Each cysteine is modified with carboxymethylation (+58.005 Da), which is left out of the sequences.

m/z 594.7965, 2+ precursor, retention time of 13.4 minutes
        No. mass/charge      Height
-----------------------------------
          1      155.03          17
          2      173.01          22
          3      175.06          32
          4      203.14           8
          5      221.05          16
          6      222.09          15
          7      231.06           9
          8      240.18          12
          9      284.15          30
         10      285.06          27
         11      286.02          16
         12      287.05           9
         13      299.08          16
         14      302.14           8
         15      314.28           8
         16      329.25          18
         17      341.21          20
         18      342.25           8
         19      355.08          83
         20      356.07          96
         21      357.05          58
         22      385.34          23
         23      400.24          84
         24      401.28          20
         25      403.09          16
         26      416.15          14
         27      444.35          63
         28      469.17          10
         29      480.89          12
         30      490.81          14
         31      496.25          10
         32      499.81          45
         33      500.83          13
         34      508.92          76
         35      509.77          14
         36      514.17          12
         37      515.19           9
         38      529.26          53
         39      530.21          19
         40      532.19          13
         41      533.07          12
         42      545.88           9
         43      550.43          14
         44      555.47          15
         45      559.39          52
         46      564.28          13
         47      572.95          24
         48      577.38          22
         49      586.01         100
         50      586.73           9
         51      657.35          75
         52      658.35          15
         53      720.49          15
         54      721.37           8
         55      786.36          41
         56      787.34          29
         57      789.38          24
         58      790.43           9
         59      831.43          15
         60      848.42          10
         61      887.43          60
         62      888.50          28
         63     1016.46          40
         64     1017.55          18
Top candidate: ATETEKEPQR, probability 99%
Molecular formula: C48H81N15O20
Theoretical neutral mass: 1187.5782 Da
Error: +0.2 ppm
Explained intensity: 55%
Bond coverage: 8 of 9
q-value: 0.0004
Organism: Mus musculus
Observed mass: 1187.578 Da
Assignments: [(175.06, "y1"), (400.24, "y3"), (529.26, "y4"), (657.35, "y5"), (329.25, "y5++"), (786.36, "y6"), (887.43, "y7"), (444.35, "y7++"), (1016.46, "y8"), (508.92, "y8++"), (559.39, "y9++"), (173.01, "b2"), (302.14, "b3"), (403.09, "b4"), (532.19, "b5"), (789.38, "b7"), (155.03, "b2-H2O"), (284.15, "b3-H2O"), (514.17, "b5-H2O"), (586.01, "prec-H2O++"), (401.28, "y3 13C"), (530.21, "y4 13C"), (658.35, "y5 13C"), (790.43, "b7 13C"), (888.50, "y7 13C"), (1017.55, "y8 13C")]

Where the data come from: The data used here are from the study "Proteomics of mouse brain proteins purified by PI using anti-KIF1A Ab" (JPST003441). The biological source of the sample is Mus musculus. Mouse brain lysate immunoprecipitated with anti-KIF1A antibody on Protein G beads, eluted, digested and analysed by LC-MS/MS on an Orbitrap Fusion Lumos. Experimental condition: material: brain; treatment: pull-down with anti-KIF1A antibody. Proteins were digested with trypsin. Mass spectrometer Orbitrap Fusion Lumos, fragmentation HCD. The fragment scans are low resolution (about ±0.5 m/z).